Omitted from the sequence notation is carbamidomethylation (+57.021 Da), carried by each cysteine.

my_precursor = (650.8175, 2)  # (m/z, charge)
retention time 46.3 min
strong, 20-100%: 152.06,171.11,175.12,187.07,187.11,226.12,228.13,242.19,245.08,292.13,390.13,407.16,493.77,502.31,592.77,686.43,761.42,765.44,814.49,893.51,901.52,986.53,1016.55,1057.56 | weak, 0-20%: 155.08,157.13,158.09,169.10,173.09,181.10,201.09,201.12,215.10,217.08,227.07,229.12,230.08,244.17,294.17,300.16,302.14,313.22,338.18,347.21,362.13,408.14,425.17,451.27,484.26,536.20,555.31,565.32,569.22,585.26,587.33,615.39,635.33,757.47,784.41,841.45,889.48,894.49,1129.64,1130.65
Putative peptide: EDYQLPAHTAR [99%]
Bond coverage: 7 of 10; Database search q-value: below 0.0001; Precursor neutral mass: 1299.620 Da; Order not fixed by the main ion series: E1-D2, L5-P6, T9-A10
Annotated peaks:
175.12	y1
347.21	y3
484.26	y4
555.31	y5
765.44	y7
893.51	y8
245.08	b2
408.14	b3
536.20	b4
158.09	y1-NH3
635.33	y6-NH3
227.07	b2-H2O
390.13	b3-H2O
217.08	a2
407.16	int(DYQ)
Further peaks fit a co-eluting peptide: VAIDSGAAIQAKR/2 at m/z 650.37, with b2 171.11, y4 502.31, y5 615.39, y6 686.43, y7 757.47, y8 814.49, y9 901.52, y10 1016.55, y11 1129.64

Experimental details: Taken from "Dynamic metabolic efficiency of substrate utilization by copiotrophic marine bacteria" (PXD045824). The study covers Alteromonas macleodii and Ruegeria pomeroyi DSS-3. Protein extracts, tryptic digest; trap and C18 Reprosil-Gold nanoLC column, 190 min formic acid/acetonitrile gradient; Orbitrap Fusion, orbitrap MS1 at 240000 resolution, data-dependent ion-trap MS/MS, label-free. Conditions of this sample: strain: DSS-3; material: cells; medium: glucose + acetate. Digestion was done with trypsin. What were the spectra measured on? Orbitrap Fusion.